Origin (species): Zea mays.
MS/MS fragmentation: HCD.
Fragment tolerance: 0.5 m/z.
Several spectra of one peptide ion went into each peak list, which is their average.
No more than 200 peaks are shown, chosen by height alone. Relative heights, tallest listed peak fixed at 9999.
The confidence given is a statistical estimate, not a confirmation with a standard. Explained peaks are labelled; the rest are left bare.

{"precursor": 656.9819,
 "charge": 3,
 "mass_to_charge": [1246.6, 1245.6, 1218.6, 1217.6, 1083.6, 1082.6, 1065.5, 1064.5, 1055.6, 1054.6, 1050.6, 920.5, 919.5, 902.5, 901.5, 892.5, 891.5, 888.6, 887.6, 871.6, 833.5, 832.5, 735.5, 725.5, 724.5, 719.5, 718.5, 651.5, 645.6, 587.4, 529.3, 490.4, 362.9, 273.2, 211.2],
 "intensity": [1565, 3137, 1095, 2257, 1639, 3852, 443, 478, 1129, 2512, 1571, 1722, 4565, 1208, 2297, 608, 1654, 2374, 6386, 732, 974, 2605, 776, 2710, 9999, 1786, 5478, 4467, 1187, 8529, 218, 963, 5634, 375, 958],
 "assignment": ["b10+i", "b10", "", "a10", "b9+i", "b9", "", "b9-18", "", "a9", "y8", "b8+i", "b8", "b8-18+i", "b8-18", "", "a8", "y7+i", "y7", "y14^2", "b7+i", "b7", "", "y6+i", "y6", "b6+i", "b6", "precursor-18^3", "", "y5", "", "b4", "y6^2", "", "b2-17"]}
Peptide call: ARDFLDNSYYHNNLAR (99%)
PTMs: none
Chemical formula: C86H125N27O27
Calculated mass: 1967.9238 Da
Stretches of unproven order: A1-R2, D3-F4, L5-D6, N12-R16